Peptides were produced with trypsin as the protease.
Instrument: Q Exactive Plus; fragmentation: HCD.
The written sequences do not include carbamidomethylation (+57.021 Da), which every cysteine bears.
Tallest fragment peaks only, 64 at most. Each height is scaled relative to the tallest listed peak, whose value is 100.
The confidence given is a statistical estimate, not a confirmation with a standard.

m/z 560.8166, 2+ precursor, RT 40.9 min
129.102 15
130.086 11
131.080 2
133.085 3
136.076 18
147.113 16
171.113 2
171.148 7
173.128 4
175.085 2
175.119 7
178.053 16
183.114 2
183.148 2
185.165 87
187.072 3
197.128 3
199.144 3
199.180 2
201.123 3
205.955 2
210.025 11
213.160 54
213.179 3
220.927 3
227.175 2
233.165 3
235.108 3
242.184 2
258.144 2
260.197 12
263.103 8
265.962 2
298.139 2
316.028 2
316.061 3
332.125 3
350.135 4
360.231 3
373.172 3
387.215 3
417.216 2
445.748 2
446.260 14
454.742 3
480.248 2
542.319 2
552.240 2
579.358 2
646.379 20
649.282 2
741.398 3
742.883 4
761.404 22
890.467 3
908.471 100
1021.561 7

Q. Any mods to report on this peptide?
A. None.

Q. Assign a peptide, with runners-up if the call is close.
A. VLFDSLGEIK, 99%

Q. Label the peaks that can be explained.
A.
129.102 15 y1-H2O
130.086 11 y1-NH3
131.080 2 ?
133.085 3 ?
136.076 18 ?
147.113 16 y1
171.113 2 internal-LG
171.148 7 ?
173.128 4 internal-SL-CO
175.085 2 ?
175.119 7 ?
178.053 16 ?
183.114 2 internal-SL-H2O
183.148 2 ?
185.165 87 a2
187.072 3 internal-GE
197.128 3 ?
199.144 3 ?
199.180 2 ?
201.123 3 internal-SL
205.955 2 ?
210.025 11 ?
213.160 54 b2
213.179 3 ?
220.927 3 ?
227.175 2 ?
233.165 3 ?
235.108 3 internal-FD-CO
242.184 2 ?
258.144 2 internal-SLG
260.197 12 y2
263.103 8 internal-FD
265.962 2 ?
298.139 2 ?
316.028 2 ?
316.061 3 ?
332.125 3 internal-FDS-H2O
350.135 4 internal-FDS
360.231 3 b3
373.172 3 internal-DSLG
387.215 3 ?
417.216 2 ?
445.748 2 ?
446.260 14 y4
454.742 3 y8(2+)
480.248 2 ?
542.319 2 y5-NH3
552.240 2 ?
579.358 2 ?
646.379 20 y6
649.282 2 ?
741.398 3 ?
742.883 4 ?
761.404 22 y7
890.467 3 y8-H2O
908.471 100 y8
1021.561 7 y9